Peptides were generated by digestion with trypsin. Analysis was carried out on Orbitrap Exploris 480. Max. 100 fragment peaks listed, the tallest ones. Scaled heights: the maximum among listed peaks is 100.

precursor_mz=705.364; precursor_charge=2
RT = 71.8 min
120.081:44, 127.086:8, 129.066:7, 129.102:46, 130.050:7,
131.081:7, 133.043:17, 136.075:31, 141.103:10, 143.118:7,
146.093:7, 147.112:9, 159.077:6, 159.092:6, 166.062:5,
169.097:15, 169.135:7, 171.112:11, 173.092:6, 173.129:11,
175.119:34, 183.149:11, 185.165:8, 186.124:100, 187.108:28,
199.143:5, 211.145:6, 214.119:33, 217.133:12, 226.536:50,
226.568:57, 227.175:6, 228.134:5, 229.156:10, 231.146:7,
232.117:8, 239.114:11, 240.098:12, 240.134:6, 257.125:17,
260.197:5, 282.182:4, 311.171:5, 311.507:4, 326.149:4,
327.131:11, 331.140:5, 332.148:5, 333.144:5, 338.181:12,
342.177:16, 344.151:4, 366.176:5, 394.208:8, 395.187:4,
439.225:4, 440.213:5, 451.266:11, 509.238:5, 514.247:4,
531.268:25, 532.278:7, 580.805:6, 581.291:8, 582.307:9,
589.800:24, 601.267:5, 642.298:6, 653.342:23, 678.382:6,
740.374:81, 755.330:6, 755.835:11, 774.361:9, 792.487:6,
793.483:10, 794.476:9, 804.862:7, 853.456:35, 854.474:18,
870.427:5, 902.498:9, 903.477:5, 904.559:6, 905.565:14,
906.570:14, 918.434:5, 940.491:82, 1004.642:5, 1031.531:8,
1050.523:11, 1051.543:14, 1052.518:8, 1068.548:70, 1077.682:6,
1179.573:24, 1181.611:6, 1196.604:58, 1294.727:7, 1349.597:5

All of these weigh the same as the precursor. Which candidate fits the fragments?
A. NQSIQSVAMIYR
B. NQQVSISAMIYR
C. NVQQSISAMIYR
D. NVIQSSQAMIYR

NVQQSISAMIYR, labeled C.

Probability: 99%
Fragment annotation:
131.081 → SA-CO internal
136.075 → Y immonium
159.077 → SA internal
175.119 → y1
186.124 → a2
214.119 → b2
228.134 → VQ internal
257.125 → QQ internal
338.181 → y2
342.177 → b3
451.266 → y3
582.307 → y4
589.800 → y10-H2O^2
653.342 → y5
740.374 → y6
853.456 → y7
940.491 → y8
1068.548 → y9
1179.573 → y10-NH3
1196.604 → y10